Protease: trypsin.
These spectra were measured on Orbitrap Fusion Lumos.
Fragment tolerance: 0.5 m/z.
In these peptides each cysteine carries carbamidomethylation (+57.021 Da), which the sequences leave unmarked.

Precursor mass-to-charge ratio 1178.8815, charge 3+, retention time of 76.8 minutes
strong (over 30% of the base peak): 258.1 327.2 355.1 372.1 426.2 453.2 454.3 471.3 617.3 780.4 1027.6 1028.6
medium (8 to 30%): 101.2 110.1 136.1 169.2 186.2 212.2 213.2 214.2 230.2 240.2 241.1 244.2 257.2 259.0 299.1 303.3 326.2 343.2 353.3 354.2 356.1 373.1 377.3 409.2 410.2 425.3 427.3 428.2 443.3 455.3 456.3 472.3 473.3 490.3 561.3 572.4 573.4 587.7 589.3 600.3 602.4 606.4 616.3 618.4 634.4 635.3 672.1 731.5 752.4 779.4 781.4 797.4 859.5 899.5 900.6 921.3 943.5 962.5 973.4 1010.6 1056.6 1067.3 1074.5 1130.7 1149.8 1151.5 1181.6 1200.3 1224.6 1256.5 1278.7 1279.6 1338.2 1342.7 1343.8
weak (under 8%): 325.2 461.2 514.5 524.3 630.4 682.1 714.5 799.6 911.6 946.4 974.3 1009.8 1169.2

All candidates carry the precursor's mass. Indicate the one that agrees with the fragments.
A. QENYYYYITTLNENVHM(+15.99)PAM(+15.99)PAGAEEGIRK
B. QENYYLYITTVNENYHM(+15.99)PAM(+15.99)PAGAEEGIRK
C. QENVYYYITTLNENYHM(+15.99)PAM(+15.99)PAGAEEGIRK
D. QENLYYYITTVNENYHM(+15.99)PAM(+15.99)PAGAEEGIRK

The answer is QENVYYYITTLNENYHM(+15.99)PAM(+15.99)PAGAEEGIRK, option C. Totals of matched b and y ions: 14 for A, 16 for B, 18 for C and 16 for D.

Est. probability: 99%
Ion assignments: 101.2 a1, 110.1 imm. H, 136.1 imm. Y, 230.2 a2, 241.1 b2-NH3, 258.1 b2, 303.3 y2, 354.2 b3-H2O, 355.1 b3-NH3, 356.1 b3-NH3 13C, 372.1 b3, 373.1 b3 13C, 453.2 b4-H2O, 454.3 b4-NH3, 455.3 b4-NH3 13C, 471.3 b4, 472.3 b4 13C, 473.3 y4, 514.5 y10(2+), 602.4 y5, 616.3 b5-H2O, 617.3 b5-NH3, 618.4 b5-NH3 13C, 634.4 b5, 714.5 y6-NH3, 731.5 y6, 780.4 b6-NH3, 781.4 b6-NH3 13C, 797.4 b6, 859.5 y8, 1010.6 y10-NH3, 1027.6 y10, 1028.6 y10 13C, 1074.5 y19(2+), 1130.7 y20(2+), 1342.7 y13